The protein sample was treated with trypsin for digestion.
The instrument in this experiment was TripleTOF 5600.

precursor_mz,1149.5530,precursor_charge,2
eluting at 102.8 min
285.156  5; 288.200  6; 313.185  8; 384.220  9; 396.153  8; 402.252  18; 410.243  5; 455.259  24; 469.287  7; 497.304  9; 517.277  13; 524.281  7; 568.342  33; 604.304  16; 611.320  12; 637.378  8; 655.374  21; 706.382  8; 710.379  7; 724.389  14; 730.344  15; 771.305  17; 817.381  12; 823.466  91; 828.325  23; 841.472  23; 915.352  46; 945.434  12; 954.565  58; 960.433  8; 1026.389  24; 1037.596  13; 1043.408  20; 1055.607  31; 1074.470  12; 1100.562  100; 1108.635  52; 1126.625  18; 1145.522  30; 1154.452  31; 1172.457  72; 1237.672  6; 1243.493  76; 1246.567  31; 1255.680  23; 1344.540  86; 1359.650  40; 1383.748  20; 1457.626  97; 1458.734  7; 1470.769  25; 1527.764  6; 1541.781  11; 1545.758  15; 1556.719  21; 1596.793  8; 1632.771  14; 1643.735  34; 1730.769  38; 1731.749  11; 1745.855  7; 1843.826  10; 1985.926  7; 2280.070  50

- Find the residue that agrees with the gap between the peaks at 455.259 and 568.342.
  Observed 113.083, residue mass 113.084, matched to leucine or isoleucine (L/I).

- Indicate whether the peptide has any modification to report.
  Yes, this peptide has phosphorylation on S18.

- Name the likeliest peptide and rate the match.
  1. AAAVAALSSVLTAEQSGS(+79.97)SDNLR, 90%
2. AAAVAALSSVLTAEQSGSS(+79.97)DNLR, 10%
Localization is not certain.

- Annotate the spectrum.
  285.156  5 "unknown"; 288.200  6 "y2"; 313.185  8 "b4"; 384.220  9 "b5"; 396.153  8 "unknown"; 402.252  18 "y3"; 410.243  5 "unknown"; 455.259  24 "b6"; 469.287  7 "unknown"; 497.304  9 "unknown"; 517.277  13 "y4"; 524.281  7 "unknown"; 568.342  33 "b7"; 604.304  16 "y5"; 611.320  12 "unknown"; 637.378  8 "b8-H2O"; 655.374  21 "b8"; 706.382  8 "unknown"; 710.379  7 "unknown"; 724.389  14 "b9-H2O"; 730.344  15 "y7-H3PO4"; 771.305  17 "y6"; 817.381  12 "y8-H3PO4"; 823.466  91 "b10-H2O"; 828.325  23 "y7"; 841.472  23 "b10"; 915.352  46 "y8"; 945.434  12 "y9-H3PO4"; 954.565  58 "b11"; 960.433  8 "unknown"; 1026.389  24 "y9-NH3"; 1037.596  13 "b12-H2O"; 1043.408  20 "y9"; 1055.607  31 "b12"; 1074.470  12 "y10-H3PO4"; 1100.562  100 "prec-H3PO4++"; 1108.635  52 "b13-H2O"; 1126.625  18 "b13"; 1145.522  30 "y11-H3PO4"; 1154.452  31 "y10-H2O"; 1172.457  72 "y10"; 1237.672  6 "b14-H2O"; 1243.493  76 "y11"; 1246.567  31 "y12-H3PO4"; 1255.680  23 "b14"; 1344.540  86 "y12"; 1359.650  40 "y13-H3PO4"; 1383.748  20 "b15"; 1457.626  97 "y13"; 1458.734  7 "y14-H3PO4"; 1470.769  25 "b16"; 1527.764  6 "unknown"; 1541.781  11 "unknown"; 1545.758  15 "y15-H3PO4"; 1556.719  21 "y14"; 1596.793  8 "b18-H3PO4"; 1632.771  14 "y16-H3PO4"; 1643.735  34 "y15"; 1730.769  38 "y16"; 1731.749  11 "unknown"; 1745.855  7 "y17-H3PO4"; 1843.826  10 "y17"; 1985.926  7 "y19"; 2280.070  50 "unknown"

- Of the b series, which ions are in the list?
  b4, b5, b6, b7, b8, b10, b11, b12, b13, b14, b15 and b16.

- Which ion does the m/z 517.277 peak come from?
  At m/z 517.277 the ion is y4, which denotes the last 4 residues (DNLR), charge 1+.